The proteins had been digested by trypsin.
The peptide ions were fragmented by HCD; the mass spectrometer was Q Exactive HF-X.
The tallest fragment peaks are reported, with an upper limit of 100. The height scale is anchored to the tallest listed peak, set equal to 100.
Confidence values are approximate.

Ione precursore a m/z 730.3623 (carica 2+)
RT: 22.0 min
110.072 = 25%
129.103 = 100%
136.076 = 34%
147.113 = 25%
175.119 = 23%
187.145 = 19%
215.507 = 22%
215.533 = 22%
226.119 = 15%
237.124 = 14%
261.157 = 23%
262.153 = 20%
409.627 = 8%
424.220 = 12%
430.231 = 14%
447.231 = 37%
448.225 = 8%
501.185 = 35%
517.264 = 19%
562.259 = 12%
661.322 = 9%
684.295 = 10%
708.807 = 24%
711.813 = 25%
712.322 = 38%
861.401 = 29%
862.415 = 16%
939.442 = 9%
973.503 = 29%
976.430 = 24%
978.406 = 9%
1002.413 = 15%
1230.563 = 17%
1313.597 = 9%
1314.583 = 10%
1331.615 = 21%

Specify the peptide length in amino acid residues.
It contains 12 residues.

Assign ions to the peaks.
y1-H2O (129.103) | y6 (712.322) | imm. Y (136.076) | y1 (147.113) | y2 (261.157) | y11 (1331.615) | y10 (1230.563) | y3 (424.220) | y11-NH3 (1314.583) | y8 (939.442) | b11 (1313.597)

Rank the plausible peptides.
KTYQNINSSYNK, 99%

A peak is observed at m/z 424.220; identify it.
At m/z 424.220: y3, corresponding to the last 3 residues (YNK), charge 1+.

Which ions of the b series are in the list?
b11.

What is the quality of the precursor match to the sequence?
A theoretical m/z of 730.3624 puts the error at -0.2 ppm.